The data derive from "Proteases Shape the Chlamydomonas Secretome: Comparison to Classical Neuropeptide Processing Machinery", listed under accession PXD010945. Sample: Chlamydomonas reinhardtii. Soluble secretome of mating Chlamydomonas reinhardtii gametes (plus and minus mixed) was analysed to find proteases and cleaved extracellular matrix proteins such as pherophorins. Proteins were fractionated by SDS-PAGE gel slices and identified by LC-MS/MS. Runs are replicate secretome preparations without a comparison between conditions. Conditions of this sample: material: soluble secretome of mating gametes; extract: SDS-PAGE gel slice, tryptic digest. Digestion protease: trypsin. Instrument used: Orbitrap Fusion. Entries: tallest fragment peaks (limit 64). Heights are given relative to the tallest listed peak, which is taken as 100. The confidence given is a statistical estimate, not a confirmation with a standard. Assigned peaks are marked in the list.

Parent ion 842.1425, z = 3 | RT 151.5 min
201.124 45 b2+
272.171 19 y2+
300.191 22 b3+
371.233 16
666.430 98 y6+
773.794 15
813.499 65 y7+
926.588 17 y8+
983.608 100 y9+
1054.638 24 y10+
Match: TVVVAASNSILSAGEAAGLFPVVVPR
P(correct): 90%
Runners-up: none found
Monoisotopic mass: 2523.4061 Da; Error: -0.2 ppm; Intensity explained: 92%; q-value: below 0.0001; Taxon: Chlamydomonas reinhardtii; Residues whose order the peaks leave open: T1-V2, V4-A16, P21-V24, P25-R26